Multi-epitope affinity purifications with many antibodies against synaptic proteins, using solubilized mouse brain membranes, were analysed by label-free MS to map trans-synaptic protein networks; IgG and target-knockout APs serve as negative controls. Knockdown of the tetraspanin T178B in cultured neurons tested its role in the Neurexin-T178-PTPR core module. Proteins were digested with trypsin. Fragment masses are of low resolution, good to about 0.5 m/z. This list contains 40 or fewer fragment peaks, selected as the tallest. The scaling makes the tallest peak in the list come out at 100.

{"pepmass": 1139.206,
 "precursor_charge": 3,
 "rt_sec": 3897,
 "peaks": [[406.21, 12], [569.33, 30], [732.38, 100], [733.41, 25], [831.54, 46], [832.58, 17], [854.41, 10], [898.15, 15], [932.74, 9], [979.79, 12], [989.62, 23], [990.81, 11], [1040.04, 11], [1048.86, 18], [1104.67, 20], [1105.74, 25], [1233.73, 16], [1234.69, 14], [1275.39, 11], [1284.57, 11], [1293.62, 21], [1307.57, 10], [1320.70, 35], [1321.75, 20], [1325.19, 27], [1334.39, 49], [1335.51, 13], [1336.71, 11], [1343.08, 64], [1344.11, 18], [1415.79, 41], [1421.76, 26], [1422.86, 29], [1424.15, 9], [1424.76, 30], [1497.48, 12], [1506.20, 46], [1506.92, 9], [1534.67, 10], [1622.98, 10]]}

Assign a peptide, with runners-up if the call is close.
ATLTVDKPSSTAYMQLSSLTSEDSAVYYC[Carbamidomethyl]AR [0.99]

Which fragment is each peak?
y3 406.21
y4 569.33
y5 732.38
y5 isotope 733.41
y6 831.54
y6 isotope 832.58
b17++ 898.15
b18-H2O++ 932.74
y8 989.62
y8 isotope 990.81
b20++ 1048.86
y9 1104.67
y10 1233.73
y10 isotope 1234.69
b25++ 1293.62
y11 1320.70
y11 isotope 1321.75
b26++ 1343.08
y12 1421.76
b27++ 1424.15
b28++ 1506.20